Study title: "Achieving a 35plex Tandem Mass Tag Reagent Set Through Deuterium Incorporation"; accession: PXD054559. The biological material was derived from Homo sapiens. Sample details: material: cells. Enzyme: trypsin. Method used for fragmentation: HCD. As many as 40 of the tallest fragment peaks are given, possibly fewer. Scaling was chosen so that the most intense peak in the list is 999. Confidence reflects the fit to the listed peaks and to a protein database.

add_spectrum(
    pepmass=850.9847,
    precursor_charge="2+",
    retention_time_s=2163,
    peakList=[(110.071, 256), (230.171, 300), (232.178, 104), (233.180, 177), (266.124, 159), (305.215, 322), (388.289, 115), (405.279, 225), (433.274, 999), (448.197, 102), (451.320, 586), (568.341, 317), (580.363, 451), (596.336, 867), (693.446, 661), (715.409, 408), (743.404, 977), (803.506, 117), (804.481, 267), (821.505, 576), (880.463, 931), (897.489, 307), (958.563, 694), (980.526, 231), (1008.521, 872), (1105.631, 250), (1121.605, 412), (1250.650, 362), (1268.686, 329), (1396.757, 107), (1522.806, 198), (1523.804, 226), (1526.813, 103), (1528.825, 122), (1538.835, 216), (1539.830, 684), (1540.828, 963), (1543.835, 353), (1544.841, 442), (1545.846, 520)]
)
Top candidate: (+304.21)-QYFHQLEK(+304.21)
Probability: 0.99
Matched intensity: 69%; Backbone bonds with an ion: 7 of 7; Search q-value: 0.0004; Measured neutral mass: 1699.955 Da; Stretches of unproven order: none
Fragment ions:
| m/z | ion |
|---|---|
| 433.274 | b1 |
| 743.404 | b3 |
| 880.463 | b4 |
| 1008.521 | b5 |
| 596.336 | b2 |
| 958.563 | y5 |
| 693.446 | y3 |
| 451.320 | y1 |
| 821.505 | y4 |
| 580.363 | y2 |
| 1121.605 | b6 |
| 715.409 | a3 |
| 1250.650 | b7 |
| 1268.686 | y7 |
| 305.215 | whole tag |
| 568.341 | a2 |
| 804.481 | y4-NH3 |
| 110.071 | immonium H |
| 1105.631 | y6 |
| 980.526 | a5 |
| 405.279 | a1 |
| 266.124 | int. HQ |
| 448.197 | int. YFH |